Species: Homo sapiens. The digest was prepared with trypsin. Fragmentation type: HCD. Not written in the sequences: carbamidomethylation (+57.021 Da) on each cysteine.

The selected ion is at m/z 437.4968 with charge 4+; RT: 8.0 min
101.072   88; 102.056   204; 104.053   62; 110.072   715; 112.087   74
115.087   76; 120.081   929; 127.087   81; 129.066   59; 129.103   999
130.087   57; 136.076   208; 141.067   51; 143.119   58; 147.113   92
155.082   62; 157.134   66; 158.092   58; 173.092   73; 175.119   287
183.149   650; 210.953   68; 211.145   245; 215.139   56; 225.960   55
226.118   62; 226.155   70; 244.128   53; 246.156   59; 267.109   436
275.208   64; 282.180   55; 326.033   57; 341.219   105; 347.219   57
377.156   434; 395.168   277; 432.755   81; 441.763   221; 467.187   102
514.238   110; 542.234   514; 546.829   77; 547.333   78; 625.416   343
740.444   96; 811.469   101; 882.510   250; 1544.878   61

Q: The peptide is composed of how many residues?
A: It has 15 residues.

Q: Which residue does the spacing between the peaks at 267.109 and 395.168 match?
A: Taking the difference yields 128.059, in agreement with glutamine (Q), residue mass 128.059.

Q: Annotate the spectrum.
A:
y1 +K 147.113
y3 +PP 341.219
y5 +KR 625.416
y6 +D 740.444
y7 +A 811.469
y8 +A 882.510
y8++ 441.763
y10++ +PI 546.829
b2 +HE 267.109
b3 +Q 395.168
b4 +F 542.234
y1-H2O 129.103
y1-NH3 130.087
y2-H2O 226.155
y8-H2O++ 432.755
b3-H2O 377.156
a4 514.238
internal IP-CO 183.149
internal IP 211.145
internal DK 244.128
internal PIA 282.180
immonium Q 101.072
immonium E 102.056
immonium H 110.072
immonium R-NH3 112.087
immonium F 120.081
y10++ 13C 547.333

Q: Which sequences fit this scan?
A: HEQFIPIAADKRPPK
Confidence: high

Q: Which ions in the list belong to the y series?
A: y1, y3, y5, y6, y7, y8 and y10.

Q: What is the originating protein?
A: Protein PRRC2C (PRRC2C, Q9Y520), residues 1394 to 1408.

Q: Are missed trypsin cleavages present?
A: 1 skipped, after K11.

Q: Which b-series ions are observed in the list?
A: b2, b3 and b4.